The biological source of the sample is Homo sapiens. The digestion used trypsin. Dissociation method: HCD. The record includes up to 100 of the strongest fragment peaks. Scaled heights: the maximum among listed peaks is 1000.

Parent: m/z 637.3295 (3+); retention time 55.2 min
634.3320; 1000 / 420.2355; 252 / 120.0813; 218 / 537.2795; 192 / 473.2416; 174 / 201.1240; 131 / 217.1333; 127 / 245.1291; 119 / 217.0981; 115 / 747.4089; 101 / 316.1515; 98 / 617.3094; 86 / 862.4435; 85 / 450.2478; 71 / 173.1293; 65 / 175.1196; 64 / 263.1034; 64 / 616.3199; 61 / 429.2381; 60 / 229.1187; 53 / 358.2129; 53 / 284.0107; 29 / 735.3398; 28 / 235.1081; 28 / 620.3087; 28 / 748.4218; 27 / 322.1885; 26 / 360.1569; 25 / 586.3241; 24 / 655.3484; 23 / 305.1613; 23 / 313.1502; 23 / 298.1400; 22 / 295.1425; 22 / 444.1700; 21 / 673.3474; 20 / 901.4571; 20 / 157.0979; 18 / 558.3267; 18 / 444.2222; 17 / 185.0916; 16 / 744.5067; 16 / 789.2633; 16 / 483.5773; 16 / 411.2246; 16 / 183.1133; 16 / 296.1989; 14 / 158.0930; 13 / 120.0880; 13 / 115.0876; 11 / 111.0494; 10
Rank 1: FDPFLDLSLDIPSQFR
Certainty: 99%
Alternatives: none
Mods: none | Calculated mass: 1908.9622 Da | Protein match: Ubiquitin carboxyl-terminal hydrolase 3 (USP3, Q9Y6I4) | Location: 334-349
Peaks accounted for: immonium F 120.0813; internal-PS-CO 157.0979; y(1)-NH3 158.0930; internal-LS-CO 173.1293; y(1) 175.1196; internal-LS-H2O 183.1133; internal-PS 185.0916; internal-LS 201.1240; internal-PF-CO 217.1333; internal-LD 229.1187; a(2) 235.1081; internal-PF 245.1291; b(2) 263.1034; internal-PSQ-H2O 295.1425; internal-DLS-H2O 298.1400; y(2)-NH3 305.1613; internal-PSQ 313.1502; internal-DLS 316.1515; y(2) 322.1885; internal-PFL 358.2129; b(3) 360.1569; internal-LDLS 429.2381; y(3) 450.2478; internal-DPFL 473.2416; y(4) 537.2795; internal-PFLDL 586.3241; y(5)-H2O 616.3199; y(5)-NH3 617.3094; b(5) 620.3087; y(5) 634.3320; b(6) 735.3398; y(7) 862.4435